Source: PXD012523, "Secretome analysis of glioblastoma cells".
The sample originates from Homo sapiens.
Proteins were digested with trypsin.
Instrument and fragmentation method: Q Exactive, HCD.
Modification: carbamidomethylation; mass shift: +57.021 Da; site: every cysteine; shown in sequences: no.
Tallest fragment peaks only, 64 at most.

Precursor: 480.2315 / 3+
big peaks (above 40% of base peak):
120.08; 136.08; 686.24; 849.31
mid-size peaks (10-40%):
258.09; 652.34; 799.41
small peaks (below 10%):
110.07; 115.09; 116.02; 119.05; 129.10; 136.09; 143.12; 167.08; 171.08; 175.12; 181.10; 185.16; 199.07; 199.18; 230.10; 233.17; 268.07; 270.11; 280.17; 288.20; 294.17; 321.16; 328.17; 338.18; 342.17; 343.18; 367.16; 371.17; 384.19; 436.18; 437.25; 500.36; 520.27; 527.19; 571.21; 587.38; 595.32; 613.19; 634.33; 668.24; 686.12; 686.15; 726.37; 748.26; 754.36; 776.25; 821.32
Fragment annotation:
136.08	imm Y
120.08	imm F
652.34	y6
799.41	y7
270.11	b3
175.12	y1
199.07	b2
595.32	y5
527.19	b5
321.16	y2-NH3
634.33	y6-H2O
371.17	int. PCI
338.18	y2
367.16	b4
437.25	y3
171.08	a2
Call: (+26)-DGAPCIFGGTVYR (very likely)
Calculated mass: 1437.6711 Da; Share of listed intensity explained: 39%; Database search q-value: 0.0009; Protein: CCN family member 2 (CCN2, P29279); Protein positions: 99-111; Taxon: Homo sapiens; Residues whose order the peaks leave open: D1-G2, G9-T10